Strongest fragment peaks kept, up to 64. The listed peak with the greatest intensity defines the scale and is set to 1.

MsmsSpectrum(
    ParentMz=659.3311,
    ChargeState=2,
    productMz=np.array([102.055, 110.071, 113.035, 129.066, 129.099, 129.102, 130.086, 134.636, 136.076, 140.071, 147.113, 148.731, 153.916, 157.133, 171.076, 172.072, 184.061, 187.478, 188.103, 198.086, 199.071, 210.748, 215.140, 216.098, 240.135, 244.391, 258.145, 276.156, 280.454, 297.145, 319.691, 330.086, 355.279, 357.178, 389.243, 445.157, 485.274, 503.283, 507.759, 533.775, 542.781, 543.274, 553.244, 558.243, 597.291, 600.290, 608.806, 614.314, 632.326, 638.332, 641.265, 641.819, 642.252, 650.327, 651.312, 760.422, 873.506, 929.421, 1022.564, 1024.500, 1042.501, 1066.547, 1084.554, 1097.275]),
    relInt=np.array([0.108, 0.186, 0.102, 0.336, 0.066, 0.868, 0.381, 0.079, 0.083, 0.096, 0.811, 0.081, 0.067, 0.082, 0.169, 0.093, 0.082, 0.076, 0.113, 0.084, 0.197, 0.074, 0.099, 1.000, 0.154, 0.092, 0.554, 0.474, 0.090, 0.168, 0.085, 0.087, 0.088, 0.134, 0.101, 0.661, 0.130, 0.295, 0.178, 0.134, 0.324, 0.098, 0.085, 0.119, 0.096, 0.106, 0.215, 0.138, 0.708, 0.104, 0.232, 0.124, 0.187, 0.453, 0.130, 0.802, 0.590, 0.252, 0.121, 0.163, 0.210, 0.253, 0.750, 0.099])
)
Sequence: unassigned
Precursor neutral mass: 1316.648 Da

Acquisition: The sample originates from Borreliella burgdorferi. Sample conditions: run type: fraction series; strain: B31-5A4; extract: total proteome, high pH reversed-phase fractionation; fraction: fraction 10.